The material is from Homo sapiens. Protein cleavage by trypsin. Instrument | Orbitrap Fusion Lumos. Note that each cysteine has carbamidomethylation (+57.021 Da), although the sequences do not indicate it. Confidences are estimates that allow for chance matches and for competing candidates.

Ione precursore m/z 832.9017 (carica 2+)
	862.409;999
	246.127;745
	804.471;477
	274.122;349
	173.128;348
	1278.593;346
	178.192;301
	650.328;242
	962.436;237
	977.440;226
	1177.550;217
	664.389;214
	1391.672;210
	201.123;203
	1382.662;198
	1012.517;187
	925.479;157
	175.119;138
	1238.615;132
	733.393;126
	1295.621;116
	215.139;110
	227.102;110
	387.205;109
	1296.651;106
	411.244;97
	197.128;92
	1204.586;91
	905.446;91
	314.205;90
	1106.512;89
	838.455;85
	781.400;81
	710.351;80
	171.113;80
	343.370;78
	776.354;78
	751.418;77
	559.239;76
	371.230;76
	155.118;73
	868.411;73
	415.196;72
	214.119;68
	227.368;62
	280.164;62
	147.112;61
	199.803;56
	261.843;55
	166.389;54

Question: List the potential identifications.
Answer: CILTTVDPDTGVMSR
Chance of being right: 99%

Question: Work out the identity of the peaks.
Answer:
173.128	int TV-CO
175.119	y1+
197.128	int LT-H2O
201.123	int TV
215.139	int LT
246.127	a2+
274.122	b2+
387.205	b3+
650.328	y6+
862.409	y8+
977.440	y9+
1177.550	y11+
1278.593	y12+
1391.672	y13+

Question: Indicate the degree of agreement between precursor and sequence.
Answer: The expected m/z is 832.9027, making the error -1.3 ppm.

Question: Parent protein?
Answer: Mitochondrial amidoxime-reducing component 1 (MTARC1, Q5VT66), residues 273 to 287.